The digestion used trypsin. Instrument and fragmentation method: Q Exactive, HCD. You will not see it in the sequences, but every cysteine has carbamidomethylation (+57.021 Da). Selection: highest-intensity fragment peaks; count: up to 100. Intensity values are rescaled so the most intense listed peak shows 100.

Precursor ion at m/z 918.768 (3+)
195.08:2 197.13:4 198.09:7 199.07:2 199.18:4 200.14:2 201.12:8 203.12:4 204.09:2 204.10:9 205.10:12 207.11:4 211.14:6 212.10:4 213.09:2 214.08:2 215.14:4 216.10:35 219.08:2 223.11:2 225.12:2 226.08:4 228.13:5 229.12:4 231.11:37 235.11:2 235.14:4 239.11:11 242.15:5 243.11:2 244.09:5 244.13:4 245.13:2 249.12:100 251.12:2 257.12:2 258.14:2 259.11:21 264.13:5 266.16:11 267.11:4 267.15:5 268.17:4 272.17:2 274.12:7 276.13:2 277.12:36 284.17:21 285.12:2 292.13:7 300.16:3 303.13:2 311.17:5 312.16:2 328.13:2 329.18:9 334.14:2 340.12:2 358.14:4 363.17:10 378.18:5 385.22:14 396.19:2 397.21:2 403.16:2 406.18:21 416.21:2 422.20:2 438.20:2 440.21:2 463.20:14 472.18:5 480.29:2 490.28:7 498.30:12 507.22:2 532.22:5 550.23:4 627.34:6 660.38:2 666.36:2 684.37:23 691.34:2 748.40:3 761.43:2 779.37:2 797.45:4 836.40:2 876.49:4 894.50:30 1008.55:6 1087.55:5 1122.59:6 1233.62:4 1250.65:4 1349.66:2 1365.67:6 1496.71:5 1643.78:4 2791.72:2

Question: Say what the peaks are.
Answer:
284.17 y2 +HK
385.22 y3 +T
498.30 y4 +L
627.34 y5 +E
684.37 y6 +G
797.45 y7 +L
894.50 y8 +P
1008.55 y9 +N
1122.59 y10 +N
1250.65 y11 +Q
1365.67 y12 +D
1496.71 y13 +M
1643.78 y14 +F
277.12 b2 +EF
266.16 y2-H2O
480.29 y4-H2O
666.36 y6-H2O
876.49 y8-H2O
1233.62 y11-NH3
259.11 b2-H2O
406.18 b3-H2O
463.20 b4-H2O
550.23 b5-H2O
249.12 a2
396.19 a3
197.13 internal-LT-H2O
198.09 internal-SQ-H2O
201.12 internal-LS
205.10 internal-FG
211.14 internal-PL
212.10 internal-NP
215.14 internal-LT
216.10 internal-SQ
239.11 internal-TH
242.15 internal-QL
243.11 internal-QN
244.09 internal-DQ
268.17 internal-PLG
274.12 internal-FGS-H2O
276.13 internal-QF
285.12 internal-SSQ-H2O
292.13 internal-FGS
300.16 internal-LGE
303.13 internal-SSQ
311.17 internal-SQL-H2O
329.18 internal-SQL
358.14 internal-DQN
363.17 internal-SQF
397.21 internal-PLGE
416.21 internal-SSQL
472.18 internal-DQNN

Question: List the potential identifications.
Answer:
1. EFFGSSQLSQFMDQNNPLGELTHK (99%)

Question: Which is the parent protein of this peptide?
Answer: DNA-directed RNA polymerase subunit beta (rpoB, A0AAJ1GD44, Mediterraneibacter gnavus), residues 487 to 510 (not unique: other genes encoding it, 2).

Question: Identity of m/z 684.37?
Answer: That peak, m/z 684.37, is y6: the last 6 residues (GELTHK), charge 1+.

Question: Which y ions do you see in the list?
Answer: y2, y3, y4, y5, y6, y7, y8, y9, y10, y11, y12, y13 and y14.

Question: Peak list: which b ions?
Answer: b2.